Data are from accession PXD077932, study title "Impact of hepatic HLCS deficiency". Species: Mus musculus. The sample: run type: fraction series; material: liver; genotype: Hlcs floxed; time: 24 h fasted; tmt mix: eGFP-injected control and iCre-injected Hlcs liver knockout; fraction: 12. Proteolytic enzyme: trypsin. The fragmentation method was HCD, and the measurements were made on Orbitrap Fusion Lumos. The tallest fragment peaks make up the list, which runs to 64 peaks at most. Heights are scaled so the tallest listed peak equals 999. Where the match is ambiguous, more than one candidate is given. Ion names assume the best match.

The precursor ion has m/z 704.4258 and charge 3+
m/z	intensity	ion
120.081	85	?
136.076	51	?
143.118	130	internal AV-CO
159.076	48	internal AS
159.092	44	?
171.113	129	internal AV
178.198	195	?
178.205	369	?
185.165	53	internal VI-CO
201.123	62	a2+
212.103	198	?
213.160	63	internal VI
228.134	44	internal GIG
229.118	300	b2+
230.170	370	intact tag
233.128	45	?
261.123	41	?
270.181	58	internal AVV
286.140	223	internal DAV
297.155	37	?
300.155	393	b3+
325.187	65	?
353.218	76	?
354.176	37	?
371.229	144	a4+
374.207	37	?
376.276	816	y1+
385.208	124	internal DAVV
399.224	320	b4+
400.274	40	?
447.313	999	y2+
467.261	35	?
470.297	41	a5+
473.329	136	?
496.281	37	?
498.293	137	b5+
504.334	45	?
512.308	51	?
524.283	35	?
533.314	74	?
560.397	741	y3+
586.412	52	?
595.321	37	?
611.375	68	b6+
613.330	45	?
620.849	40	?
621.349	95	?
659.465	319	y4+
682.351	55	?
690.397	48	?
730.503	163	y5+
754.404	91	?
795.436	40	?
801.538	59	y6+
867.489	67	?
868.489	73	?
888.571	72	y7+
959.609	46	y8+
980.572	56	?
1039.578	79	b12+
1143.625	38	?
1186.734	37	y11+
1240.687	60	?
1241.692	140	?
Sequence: LDAVVIGSGIGGLASAAVLAK[TMT6plex] - secure
PTMs: a TMT 6/10/11-plex tag on K21
Molecular formula: C92[13C]4H168N23[15N]O28
Calculated monoisotopic mass: 2110.2564 Da
Error: -0.4 ppm
Explained intensity: 69%
Backbone bonds with an ion: 15 of 20
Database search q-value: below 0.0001
Precursor neutral mass: 2110.256 Da
Residues the ladder does not order: L1-D2, G7-I10